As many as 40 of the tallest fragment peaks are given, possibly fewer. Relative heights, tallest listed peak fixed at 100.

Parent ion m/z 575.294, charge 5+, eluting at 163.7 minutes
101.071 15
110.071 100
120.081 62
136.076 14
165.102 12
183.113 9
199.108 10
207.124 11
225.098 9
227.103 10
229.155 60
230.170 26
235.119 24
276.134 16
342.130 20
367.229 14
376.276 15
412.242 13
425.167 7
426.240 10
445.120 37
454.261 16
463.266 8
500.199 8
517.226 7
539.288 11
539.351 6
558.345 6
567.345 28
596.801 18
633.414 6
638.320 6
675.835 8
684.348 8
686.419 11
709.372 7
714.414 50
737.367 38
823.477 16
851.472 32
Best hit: (tmt)-HSLFHPEDTGQVFQVSHSFPHPL
How sure: 0.90
Modified residues: a TMT 6/10/11-plex tag on the N-terminus; Elemental formula: C130[13C]4H191N34[15N]O36; Monoisotopic mass: 2871.4296 Da; Explained intensity: 77%; Bond coverage: 10 of 22; Peptide ends: one end was not made by the enzyme; Order taken from the database: P6-E7, T9-G10, Q11-F19, P20-H21, P22-L23
Peak assignments:
imm. Q 101.071
imm. H 110.071
imm. F 120.081
int(PE-28) 199.108
int(HP-28) 207.124
int(SH) 225.098
int(PE) 227.103
y2 229.155
tag ion 230.170
int(HP) 235.119
int(FQ) 276.134
int(PED) 342.130
b1 367.229
b5^2 426.240
b2 454.261
y4 463.266
int(PEDTG) 500.199
b7^2 539.288
a3 539.351
b3 567.345
b8^2 596.801
b9-18^2 638.320
b10^2 675.835
a4 686.419
b4 714.414
a5 823.477
b5 851.472

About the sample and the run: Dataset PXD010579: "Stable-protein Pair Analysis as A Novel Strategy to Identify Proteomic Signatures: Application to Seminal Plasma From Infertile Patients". Taxonomy: Homo sapiens. Digest: trypsin. Acquisition: HCD on LTQ Orbitrap Velos.